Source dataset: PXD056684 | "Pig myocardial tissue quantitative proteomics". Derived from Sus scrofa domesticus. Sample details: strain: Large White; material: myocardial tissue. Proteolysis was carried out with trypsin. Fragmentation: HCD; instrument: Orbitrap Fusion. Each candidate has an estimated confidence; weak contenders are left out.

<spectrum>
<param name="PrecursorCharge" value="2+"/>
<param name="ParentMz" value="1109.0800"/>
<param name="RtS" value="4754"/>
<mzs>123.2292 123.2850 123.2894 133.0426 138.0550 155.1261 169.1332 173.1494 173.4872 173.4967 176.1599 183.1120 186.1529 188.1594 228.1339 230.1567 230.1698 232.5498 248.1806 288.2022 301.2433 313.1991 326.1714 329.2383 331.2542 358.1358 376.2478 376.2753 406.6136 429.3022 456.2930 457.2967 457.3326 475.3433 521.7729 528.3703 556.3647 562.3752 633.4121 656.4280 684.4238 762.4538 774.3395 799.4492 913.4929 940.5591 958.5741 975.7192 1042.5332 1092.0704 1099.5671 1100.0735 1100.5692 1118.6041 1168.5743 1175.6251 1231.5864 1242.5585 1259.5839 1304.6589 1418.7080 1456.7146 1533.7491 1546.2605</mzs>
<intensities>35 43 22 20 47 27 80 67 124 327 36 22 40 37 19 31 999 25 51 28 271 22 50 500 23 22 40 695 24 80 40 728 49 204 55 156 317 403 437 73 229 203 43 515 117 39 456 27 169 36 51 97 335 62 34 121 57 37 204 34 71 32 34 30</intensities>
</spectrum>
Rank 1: [TMT6plex]-VQVQDNEGC[Carbamidomethyl]PVEASVK[TMT6plex]
Assignment confidence: 0.99
Theoretical neutral mass: 2216.1513 Da
Bonds covered: 14 of 15
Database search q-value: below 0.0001
Taxon: Sus scrofa
Precursor neutral mass: 2216.145 Da
Residues the ladder does not order: P10-V11
Labelled peaks: 133.0426 imm C(cam), 228.1339 int. QV, 230.1698 intact tag, 301.2433 a1, 326.1714 int. PVE, 329.2383 b1, 358.1358 int. QDN, 376.2753 y1, 429.3022 a2, 457.2967 b2, 457.3326 y2-H2O, 475.3433 y2, 528.3703 a3, 556.3647 b3, 562.3752 y3, 633.4121 y4, 656.4280 a4, 684.4238 b4, 762.4538 y5, 799.4492 b5, 913.4929 b6, 940.5591 y7-H2O, 958.5741 y7, 1042.5332 b7, 1100.0735 precursor-H2O²⁺, 1100.5692 precursor-NH3²⁺, 1118.6041 y8, 1175.6251 y9, 1231.5864 a9, 1242.5585 b9-NH3, 1259.5839 b9, 1304.6589 y10, 1418.7080 y11, 1533.7491 y12